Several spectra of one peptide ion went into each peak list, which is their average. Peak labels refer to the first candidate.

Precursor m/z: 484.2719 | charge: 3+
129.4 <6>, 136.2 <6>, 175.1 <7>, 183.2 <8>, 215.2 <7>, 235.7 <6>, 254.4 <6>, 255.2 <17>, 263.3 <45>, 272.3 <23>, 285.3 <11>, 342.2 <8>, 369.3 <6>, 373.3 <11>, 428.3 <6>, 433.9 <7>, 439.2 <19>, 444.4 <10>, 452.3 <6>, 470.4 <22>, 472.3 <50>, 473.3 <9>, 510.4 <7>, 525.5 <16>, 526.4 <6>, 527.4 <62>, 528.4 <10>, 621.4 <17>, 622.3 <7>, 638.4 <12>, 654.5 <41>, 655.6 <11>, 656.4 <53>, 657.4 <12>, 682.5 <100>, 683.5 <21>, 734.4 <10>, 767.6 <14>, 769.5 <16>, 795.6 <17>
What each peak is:
ion	m/z
y1	175.1
y4++	235.7
b2-NH3 or y2-NH3	255.2
y2	272.3
b5++	285.3
y3 or b3	373.3
a4	444.4
y4-H2O	452.3
y4	470.4
b4	472.3
b4 M+1	473.3
y5-NH3	510.4
y5	527.4
y5 M+1	528.4
y6	656.4
y6 M+1	657.4
b6	682.5
b6 M+1	683.5
y7	769.5
b7	795.6
Hits:
1. RDTVPLIEGPTPR (0.99)
Intensity explained: 65%; Backbone bonds with an ion: 8 of 12; Order not shown by the fragments: R1-V4, P10-T11

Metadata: Source organism: Zea mays. Fragmentation: HCD. Fragment m/z values are accurate only to about 0.5.